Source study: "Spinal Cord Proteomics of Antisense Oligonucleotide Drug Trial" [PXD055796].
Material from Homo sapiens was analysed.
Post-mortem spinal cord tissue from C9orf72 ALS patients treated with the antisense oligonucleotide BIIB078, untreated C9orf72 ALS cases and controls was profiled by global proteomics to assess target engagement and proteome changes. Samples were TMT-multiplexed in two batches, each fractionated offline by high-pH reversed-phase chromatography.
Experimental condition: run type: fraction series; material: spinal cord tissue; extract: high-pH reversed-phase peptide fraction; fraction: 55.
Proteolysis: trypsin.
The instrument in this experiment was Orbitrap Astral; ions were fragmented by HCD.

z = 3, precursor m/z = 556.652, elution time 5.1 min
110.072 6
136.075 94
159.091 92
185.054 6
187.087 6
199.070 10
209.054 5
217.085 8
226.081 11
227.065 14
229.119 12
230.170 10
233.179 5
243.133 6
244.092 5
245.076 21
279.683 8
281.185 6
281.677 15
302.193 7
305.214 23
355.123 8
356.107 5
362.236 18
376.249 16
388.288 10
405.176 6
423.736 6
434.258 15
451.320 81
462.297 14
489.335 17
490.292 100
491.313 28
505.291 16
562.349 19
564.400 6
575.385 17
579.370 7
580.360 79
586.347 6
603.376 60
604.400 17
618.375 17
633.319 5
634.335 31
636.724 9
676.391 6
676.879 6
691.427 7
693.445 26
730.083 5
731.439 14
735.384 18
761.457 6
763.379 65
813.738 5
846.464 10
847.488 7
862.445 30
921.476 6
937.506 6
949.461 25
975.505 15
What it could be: {"(tmtpro)-GQLQDELEK(tmtpro)": "99%"}
Mods: a TMTpro tag on the N-terminus and a TMTpro tag on K9 | Elemental formula: C60[13C]14H124N14[15N]4O24 | Cleavages seen: 8 of 8 | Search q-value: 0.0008 | Protein: ELKS/Rab6-interacting/CAST family member 1 (ERC1, Q8IUD2) | Position in protein: 1070-1078 | Protein's organism: Homo sapiens | Measured neutral mass: 1666.934 Da
Labelled peaks: y1 (451.320), y2 (580.360), y3 (693.445), y5 (937.506), b1 (362.236), b2 (490.292), b3 (603.376), b4 (731.439), b5 (846.464), b6 (975.505), y2-H2O (562.349), y2-H2O++ (281.677), b3-NH3 (586.347), a2 (462.297), a3 (575.385), cleaved tag (305.214)